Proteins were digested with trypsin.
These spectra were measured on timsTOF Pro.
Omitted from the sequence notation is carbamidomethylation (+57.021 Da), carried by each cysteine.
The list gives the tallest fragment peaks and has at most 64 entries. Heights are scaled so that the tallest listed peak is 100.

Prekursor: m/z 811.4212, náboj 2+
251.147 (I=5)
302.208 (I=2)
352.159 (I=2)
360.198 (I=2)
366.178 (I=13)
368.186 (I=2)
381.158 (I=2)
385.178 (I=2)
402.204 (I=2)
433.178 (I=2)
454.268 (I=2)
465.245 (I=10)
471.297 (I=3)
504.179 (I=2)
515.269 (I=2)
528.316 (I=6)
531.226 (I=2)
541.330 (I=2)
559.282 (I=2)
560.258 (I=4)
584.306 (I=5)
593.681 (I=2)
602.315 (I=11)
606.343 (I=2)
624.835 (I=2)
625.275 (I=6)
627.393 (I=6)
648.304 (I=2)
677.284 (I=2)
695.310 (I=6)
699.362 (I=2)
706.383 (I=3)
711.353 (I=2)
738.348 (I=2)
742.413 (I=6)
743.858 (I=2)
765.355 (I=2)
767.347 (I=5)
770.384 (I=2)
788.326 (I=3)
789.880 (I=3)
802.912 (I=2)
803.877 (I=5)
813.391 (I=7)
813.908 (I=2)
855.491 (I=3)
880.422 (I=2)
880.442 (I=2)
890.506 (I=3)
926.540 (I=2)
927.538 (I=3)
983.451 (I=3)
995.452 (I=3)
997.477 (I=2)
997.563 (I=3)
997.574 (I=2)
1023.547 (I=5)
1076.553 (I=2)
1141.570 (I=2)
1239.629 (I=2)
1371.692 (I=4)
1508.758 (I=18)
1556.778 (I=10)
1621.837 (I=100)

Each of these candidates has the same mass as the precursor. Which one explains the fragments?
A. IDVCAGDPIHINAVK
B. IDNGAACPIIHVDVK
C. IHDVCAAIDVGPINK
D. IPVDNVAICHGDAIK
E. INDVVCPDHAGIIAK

Result: C, IHDVCAAIDVGPINK. Matching the b and y ions to the spectrum gives 1 for A, 1 for B, 16 for C, 1 for D and 1 for E.

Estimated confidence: confident, 99%
Peak assignments: b(2) = 251.147; internal HDV = 352.159; b(3) = 366.178; y(4)-17 = 454.268; b(4) = 465.245; y(4) = 471.297; y(5) = 528.316; b(5) = 625.275; y(6) = 627.393; y(7) = 742.413; b(7) = 767.347; prec-17^2 = 802.912; y(8) = 855.491; b(8) = 880.442; y(9) = 926.540; b(9) = 995.452; y(10) = 997.563; y(12)-17 = 1239.629; y(13) = 1371.692; y(14) = 1508.758; prec = 1621.837